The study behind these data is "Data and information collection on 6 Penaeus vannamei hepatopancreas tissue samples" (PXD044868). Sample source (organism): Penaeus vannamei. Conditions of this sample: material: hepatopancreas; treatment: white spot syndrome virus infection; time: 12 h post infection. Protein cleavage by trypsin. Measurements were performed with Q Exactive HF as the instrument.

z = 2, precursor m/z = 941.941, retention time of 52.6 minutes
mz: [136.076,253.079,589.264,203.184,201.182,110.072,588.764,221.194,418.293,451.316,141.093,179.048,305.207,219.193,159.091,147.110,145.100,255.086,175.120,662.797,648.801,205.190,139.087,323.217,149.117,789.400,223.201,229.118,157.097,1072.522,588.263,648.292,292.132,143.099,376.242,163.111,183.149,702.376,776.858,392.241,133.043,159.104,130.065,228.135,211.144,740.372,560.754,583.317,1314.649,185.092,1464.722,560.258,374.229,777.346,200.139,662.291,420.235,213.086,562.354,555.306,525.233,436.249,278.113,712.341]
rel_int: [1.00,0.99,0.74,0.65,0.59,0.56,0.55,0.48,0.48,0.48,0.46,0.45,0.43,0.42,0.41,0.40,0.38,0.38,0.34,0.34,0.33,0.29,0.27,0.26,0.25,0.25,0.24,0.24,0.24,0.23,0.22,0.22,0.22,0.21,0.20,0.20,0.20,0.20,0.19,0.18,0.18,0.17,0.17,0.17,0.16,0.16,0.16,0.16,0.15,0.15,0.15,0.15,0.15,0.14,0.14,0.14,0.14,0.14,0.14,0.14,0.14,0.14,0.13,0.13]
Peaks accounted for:
y1 +C[Carbamidomethyl] 179.048
y2 +L 292.132
b1 +[iTRAQ8plex]-S 392.241
b2 +Y 555.306
b3 +F 702.376
b4 +S 789.400
b7 +PEG 1072.522
b9 +LE 1314.649
Imm-C(cam) 133.043
Imm-Y 136.076
Candidate: [iTRAQ8plex]-SYFSPEGLEYNLC[Carbamidomethyl]
Reliability: good, 90%
Explained intensity: 16%
Observed mass: 1881.867 Da
Termini: one end was not made by the enzyme
Order not fixed by the main ion series: P5-G7, L8-E9, Y10-N11